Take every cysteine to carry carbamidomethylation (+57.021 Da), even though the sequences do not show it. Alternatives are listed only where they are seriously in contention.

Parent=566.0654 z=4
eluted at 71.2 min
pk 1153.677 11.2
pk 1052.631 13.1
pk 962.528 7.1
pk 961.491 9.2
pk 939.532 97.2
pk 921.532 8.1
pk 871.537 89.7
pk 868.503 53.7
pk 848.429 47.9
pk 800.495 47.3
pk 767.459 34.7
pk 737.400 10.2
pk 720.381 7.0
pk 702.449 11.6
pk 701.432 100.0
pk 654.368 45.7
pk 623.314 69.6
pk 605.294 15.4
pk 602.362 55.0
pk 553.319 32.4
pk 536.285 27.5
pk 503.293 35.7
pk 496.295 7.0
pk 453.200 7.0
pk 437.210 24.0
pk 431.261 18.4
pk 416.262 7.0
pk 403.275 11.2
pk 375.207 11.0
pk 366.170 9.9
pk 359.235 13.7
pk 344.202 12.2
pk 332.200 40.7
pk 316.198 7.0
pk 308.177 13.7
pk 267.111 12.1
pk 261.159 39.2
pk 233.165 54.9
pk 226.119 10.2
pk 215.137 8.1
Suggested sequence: AVHEVSPQLFTIATLTGHAIR
Match probability: 0.99
Chemical formula: C102H165N29O29
Theoretical neutral mass: 2260.2328 Da
Error: -0.1 ppm
Intensity explained: 56%
Residues whose order the peaks leave open: A1-H3, L9-F10, A19-R21
Explained peaks: {"359.24": "y3", "496.30": "y4", "553.32": "y5", "654.37": "y6", "767.46": "y7", "868.50": "y8", "939.53": "y9", "1052.63": "y10", "1153.68": "y11", "308.18": "b3", "437.21": "b4", "536.29": "b5", "623.31": "b6", "720.38": "b7", "848.43": "b8", "921.53": "y9-H2O", "605.29": "b6-H2O", "226.12": "int(PQ)", "233.17": "int(LF-CO)", "261.16": "int(LF)", "267.11": "int(HE)"}

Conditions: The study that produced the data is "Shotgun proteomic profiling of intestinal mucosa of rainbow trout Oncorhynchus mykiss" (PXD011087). The sample was obtained from Oncorhynchus mykiss. Sample conditions: material: posterior intestinal mucosa; treatment: Yersinia ruckeri biotype 1 (CSF007-82) bath exposure; time: 3 days post exposure; extract: FASP tryptic digest. Protease: trypsin. Measurements were performed with TripleTOF 5600 as the instrument.